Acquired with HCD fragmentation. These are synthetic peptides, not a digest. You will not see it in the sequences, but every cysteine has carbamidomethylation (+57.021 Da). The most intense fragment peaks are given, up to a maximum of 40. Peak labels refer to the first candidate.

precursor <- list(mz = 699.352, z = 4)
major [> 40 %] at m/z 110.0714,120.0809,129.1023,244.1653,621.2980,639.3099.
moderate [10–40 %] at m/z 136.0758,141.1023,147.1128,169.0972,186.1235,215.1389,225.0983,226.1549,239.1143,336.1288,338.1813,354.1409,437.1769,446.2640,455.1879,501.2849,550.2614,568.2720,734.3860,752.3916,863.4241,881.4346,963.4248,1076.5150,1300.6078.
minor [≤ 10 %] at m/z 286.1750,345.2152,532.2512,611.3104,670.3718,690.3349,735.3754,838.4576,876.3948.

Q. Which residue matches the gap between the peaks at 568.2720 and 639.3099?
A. The residue mass of alanine (A) is 71.0371, which matches the gap of 71.0379.

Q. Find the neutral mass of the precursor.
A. Neutral mass = 4 × (m/z − 1.00728) = 2793.379 Da.

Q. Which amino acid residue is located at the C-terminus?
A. It is lysine (K).

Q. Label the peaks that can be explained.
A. {"imm H": 110.0714, "imm F": 120.0809, "y1-18": 129.1023, "int(PA-28)": 141.1023, "y1": 147.1128, "int(PA)": 169.0972, "int(GK)": 186.1235, "int(TL)": 215.1389, "int(SH)": 225.0983, "y2-18": 226.1549, "int(HT)": 239.1143, "y2": 244.1653, "int(TLA)": 286.1750, "b3-18": 336.1288, "int(ISH)": 338.1813, "y3": 345.2152, "b3": 354.1409, "b4-18": 437.1769, "y4": 446.2640, "b4": 455.1879, "int(PAFGK)": 501.2849, "b5-18": 550.2614, "b5": 568.2720, "a6": 611.3104, "b6-18": 621.2980, "b6": 639.3099, "y6": 690.3349, "b7-18": 734.3860, "b7": 752.3916, "b8-18": 863.4241, "y8": 876.3948, "b8": 881.4346, "y9": 963.4248, "y10": 1076.5150, "y12": 1300.6078}

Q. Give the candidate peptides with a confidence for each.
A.
  ESHTLALEPAFGKISHLSADEDTTPK | firm, 99%